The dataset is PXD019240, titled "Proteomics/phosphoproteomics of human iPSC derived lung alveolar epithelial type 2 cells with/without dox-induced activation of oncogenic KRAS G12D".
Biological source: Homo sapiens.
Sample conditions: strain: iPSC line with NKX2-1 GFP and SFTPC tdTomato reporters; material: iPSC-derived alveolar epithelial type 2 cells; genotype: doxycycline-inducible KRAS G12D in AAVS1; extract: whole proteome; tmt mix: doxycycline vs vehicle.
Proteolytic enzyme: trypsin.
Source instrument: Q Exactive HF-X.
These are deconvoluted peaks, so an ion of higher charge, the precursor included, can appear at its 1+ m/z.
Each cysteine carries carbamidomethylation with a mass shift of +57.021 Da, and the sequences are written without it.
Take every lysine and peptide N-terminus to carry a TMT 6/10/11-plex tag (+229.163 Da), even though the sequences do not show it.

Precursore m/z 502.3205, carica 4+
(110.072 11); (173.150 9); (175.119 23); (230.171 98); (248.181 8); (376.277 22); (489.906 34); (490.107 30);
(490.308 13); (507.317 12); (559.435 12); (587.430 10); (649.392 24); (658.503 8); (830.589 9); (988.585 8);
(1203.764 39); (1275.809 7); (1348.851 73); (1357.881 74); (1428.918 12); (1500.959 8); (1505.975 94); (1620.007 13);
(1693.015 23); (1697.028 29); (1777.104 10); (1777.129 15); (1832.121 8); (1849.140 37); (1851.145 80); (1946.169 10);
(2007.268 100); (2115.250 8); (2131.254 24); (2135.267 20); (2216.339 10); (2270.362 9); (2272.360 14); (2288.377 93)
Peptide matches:
1. KVAKQDAAMK | high
Modifications: only the fixed ones
Chemical formula: C78[13C]16H164N18[15N]4O22S
Calculated mass: 2005.2529 Da
Backbone bonds with an ion: 5 of 9
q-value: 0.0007
Residues the ladder does not order: V2-D6
What each peak is: 376.277 = y1 +K; 507.317 = y2 +M; 649.392 = y4 +AA; 587.430 = b1 +K; 1357.881 = b6; 1428.918 = b7 +A; 559.435 = a1; 658.503 = a2; 230.171 = whole tag